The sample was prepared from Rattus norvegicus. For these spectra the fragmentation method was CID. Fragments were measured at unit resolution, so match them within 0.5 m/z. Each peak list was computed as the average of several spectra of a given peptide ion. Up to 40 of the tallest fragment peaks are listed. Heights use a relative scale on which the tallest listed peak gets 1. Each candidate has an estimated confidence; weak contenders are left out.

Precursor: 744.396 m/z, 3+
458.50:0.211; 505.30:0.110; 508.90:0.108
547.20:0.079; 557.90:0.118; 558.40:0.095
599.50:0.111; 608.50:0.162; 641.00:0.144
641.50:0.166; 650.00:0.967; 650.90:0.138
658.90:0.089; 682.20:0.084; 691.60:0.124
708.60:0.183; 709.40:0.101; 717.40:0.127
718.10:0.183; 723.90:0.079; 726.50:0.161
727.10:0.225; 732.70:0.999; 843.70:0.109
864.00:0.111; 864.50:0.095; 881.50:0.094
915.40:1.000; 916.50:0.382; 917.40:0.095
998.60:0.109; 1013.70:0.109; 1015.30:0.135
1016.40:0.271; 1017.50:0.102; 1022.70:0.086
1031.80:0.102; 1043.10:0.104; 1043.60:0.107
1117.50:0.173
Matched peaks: 505.30 y(5), 557.90 b(12)(2+), 608.50 b(13)(2+) or y(12)(2+), 843.70 y(17)(2+), 864.00 b(18)(2+), 915.40 y(9), 916.50 y(9)+i, 998.60 b(21)-18(2+) or y(10)-18, 1015.30 b(11), 1016.40 y(10), 1017.50 y(10)+i, 1043.10 b(22)(2+), 1117.50 y(11)
Peptide: GIGNGFPMAAVVTTPEIASSLAK [highly likely]
Theoretical neutral mass: 2230.1668 Da | Explained intensity: 36% | Cleavages seen: 7 of 22 | Protein: Alanine--glyoxylate aminotransferase 2, mitochondrial (Agxt2, Q64565) | Residues: 349-371 | Taxon: Rattus norvegicus